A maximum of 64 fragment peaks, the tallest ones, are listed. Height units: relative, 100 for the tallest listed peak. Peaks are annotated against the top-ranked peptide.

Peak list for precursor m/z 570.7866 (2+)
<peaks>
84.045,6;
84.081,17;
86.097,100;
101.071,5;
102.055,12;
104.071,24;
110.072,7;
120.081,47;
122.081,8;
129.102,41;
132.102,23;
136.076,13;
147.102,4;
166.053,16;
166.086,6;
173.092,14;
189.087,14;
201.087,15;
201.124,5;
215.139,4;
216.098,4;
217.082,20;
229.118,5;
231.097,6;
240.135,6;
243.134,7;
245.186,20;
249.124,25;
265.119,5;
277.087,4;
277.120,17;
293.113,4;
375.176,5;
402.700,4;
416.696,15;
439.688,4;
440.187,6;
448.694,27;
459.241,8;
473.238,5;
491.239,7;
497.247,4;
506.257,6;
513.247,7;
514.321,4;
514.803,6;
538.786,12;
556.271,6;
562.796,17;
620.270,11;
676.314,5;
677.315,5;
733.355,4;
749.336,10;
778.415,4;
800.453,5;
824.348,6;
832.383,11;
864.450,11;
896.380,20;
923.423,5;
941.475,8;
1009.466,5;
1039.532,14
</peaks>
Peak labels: y1+ +L (132.102), y2+ +L (245.186), y7+ (864.450), y8++ +E (497.247), b2+ +FE (277.120), b4+ +KT (506.257), b6++ +NE (375.176), b7+ +M[+15.9949] (896.380), b7++ (448.694), b8+ +L (1009.466), y7-CH4SO+ (800.453), b7-CH4SO+ (832.383), b7-H2O++ (439.688), b7-NH3++ (440.187), a2+ (249.124), prec-CH4SO++ (538.786), internal TN (216.098), internal EM[+15.9949] (277.087), internal EKTN (473.238), Imm-E-H2O (84.045), Imm-K-NH3 (84.081), Imm-L/I (86.097), Imm-E (102.055), Imm-F (120.081)
Putative IDs:
#1 FEKTNEM[+15.9949]LL - very strong
Modifications: oxidation on M7; Chemical formula: C50H81N11O17S; Precursor error: +4.7 ppm; Bond coverage: 6 of 8; From protein: KxDL motif-containing protein 1 (KXD1, Q9BQD3); Precursor neutral mass: 1139.559 Da

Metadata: Source species: Homo sapiens. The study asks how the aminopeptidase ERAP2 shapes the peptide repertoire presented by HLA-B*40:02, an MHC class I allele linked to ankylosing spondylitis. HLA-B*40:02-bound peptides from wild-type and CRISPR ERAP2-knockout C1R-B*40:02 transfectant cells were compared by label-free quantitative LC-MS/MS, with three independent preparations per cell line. Sample details: strain: HMy2.C1R transfected with HLA-B*40:02; material: B lymphoblastoid cells; extract: HLA class I-bound peptides (W6/32 immunoaffinity, acid elution). Enzyme field: none; sample not digested. Data were collected with HCD fragmentation on Q Exactive.